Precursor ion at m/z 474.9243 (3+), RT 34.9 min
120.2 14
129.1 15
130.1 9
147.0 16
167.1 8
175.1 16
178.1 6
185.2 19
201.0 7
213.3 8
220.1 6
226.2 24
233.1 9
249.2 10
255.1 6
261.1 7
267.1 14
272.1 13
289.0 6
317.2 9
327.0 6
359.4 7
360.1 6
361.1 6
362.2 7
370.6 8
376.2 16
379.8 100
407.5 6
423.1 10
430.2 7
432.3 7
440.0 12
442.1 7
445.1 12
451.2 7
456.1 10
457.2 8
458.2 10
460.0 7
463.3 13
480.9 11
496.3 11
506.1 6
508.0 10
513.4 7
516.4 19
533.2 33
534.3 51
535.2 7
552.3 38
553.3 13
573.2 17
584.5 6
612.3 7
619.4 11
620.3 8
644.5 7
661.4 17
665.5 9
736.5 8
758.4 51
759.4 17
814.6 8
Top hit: EHLTAIPQTDAVK
Probability correct: 0.99
PTMs: none
Precursor error: -0.3 ppm
Backbone bonds with an ion: 8 of 12
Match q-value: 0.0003
Observed mass: 1421.751 Da
Stretches of unproven order: E1-H2, L3-A5, A11-V12
Peak labels:
129.1  y1-H2O
147.0  y1
267.1  b2
317.2  y3
362.2  b3-H2O
379.8  y7++
432.3  y4
496.3  b9++
533.2  y5
534.3  b5-H2O
535.2  b5-H2O isotope
552.3  b5
553.3  b5 isotope
661.4  y6
665.5  b6
758.4  y7
759.4  y7 isotope

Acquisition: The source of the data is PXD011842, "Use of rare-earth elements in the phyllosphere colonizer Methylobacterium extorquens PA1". The origin of the sample is Methylorubrum extorquens PA1. Recorded for this sample: strain: PA1; material: bacterial cells. The protein sample was treated with trypsin for digestion. Data were collected with HCD fragmentation on Orbitrap Fusion. Fragment m/z values are accurate only to about 0.5.